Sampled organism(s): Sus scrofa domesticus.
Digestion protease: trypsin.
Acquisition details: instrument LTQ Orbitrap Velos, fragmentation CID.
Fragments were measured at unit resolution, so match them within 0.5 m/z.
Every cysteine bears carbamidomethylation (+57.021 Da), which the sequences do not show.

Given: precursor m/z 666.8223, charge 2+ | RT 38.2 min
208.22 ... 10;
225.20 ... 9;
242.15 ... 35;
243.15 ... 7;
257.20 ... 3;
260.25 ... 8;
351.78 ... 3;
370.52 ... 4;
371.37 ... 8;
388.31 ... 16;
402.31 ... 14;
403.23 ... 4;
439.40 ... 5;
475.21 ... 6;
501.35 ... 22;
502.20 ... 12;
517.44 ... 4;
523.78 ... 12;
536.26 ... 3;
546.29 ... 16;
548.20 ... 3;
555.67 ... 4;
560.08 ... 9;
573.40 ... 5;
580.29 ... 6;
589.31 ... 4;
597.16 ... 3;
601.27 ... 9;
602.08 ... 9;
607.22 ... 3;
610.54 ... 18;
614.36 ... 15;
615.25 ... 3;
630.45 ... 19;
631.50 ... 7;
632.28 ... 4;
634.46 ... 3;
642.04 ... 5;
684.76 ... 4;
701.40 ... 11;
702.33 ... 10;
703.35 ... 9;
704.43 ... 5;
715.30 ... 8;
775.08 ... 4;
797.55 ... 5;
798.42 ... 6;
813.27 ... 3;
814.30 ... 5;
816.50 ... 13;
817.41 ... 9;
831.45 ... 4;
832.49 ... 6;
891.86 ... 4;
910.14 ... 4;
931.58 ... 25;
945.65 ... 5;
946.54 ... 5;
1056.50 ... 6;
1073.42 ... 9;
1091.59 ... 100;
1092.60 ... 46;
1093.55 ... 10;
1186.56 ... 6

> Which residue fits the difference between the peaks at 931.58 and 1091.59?
Gap of 160.01 observed, consistent with residue mass 160.03 for cysteine (C) with carbamidomethylation.

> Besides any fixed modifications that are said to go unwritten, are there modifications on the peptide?
None to report.

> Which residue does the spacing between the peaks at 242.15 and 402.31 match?
Subtraction gives 160.16, which matches the residue mass of cysteine (C) with carbamidomethylation (160.03).

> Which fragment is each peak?
1091.59  y9
1092.60  y9 isotope
242.15  b2
931.58  y8
501.35  y4
630.45  y5
610.54  y10 2+
388.31  y3
546.29  y9 2+
614.36  b5-H2O
402.31  b3
816.50  y7
701.40  y6
817.41  y7 isotope
1073.42  b9
225.20  b2-NH3
703.35  b6
260.25  y2
371.37  y3-NH3
631.50  y5 isotope
832.49  b7
1056.50  b9-NH3
798.42  y7-H2O
1186.56  b10
704.43  b6 isotope
814.30  b7-H2O
632.28  b5
403.23  b3 isotope

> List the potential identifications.
LQCDDAEIQIK
Match confidence: 90%

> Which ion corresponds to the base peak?
Peak at m/z 1091.59, assigned y9: the last 9 residues (CDDAEIQIK), charge 1+.

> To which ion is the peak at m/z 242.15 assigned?
The signal at m/z 242.15 is annotated b2: the first 2 residues (LQ), charge 1+.

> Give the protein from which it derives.
Maestro heat like repeat family member 2B (MROH2B, A0A8D1GKI3), residues 977 to 987; number of other genes with the same peptide: 1.